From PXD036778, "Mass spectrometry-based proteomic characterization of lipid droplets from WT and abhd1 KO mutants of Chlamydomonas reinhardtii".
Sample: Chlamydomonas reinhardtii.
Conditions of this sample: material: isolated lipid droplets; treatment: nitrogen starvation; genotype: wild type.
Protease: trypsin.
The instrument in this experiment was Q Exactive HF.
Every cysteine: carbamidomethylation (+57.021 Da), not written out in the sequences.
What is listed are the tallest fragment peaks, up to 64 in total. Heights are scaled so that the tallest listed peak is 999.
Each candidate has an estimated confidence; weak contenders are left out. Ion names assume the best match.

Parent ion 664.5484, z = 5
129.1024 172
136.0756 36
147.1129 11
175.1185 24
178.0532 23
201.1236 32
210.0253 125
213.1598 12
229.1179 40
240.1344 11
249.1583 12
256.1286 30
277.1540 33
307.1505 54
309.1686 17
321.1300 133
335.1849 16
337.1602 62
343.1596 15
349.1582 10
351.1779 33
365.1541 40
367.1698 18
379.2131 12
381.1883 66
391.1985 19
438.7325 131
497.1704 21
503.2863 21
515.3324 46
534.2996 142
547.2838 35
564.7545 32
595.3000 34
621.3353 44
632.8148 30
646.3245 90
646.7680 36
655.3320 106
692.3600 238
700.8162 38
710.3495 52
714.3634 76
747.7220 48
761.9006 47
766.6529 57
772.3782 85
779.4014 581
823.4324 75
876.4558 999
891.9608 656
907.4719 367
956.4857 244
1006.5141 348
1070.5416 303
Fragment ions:
| m/z | ion |
|---|---|
| 175.1185 | y1 |
| 534.2996 | y4 |
| 621.3353 | y5 |
| 779.4014 | y7 |
| 876.4558 | y8 |
| 438.7325 | y8^2 |
| 891.9608 | y17^2 |
| 956.4857 | y18^2 |
| 1070.5416 | y20^2 |
| 240.1344 | b2-18 |
| 646.3245 | b11-17^2 |
| 1006.5141 | b18-17^2 |
| 201.1236 | int(VE-28) |
| 213.1598 | int(LV) |
| 229.1179 | int(VE) |
| 249.1583 | int(YL-28) |
| 256.1286 | int(PAS) |
| 277.1540 | int(YL) |
| 343.1596 | int(PSAS) |
| 547.2838 | int(PASYK) |
| 710.3495 | int(PASYKY) |
| 136.0756 | Imm-Y |
ID: (+42.01)-SKPASYKYLVEVEPARPANGDKPSASPVYR
Match probability: 0.90
Chemical formula: C149H232N40O46
Monoisotopic mass: 3317.7044 Da
Mass error: +0.4 ppm
Explained intensity: 64%
Cleavages seen: 8 of 29
Protein's organism: Chlamydomonas reinhardtii
Observed mass: 3317.706 Da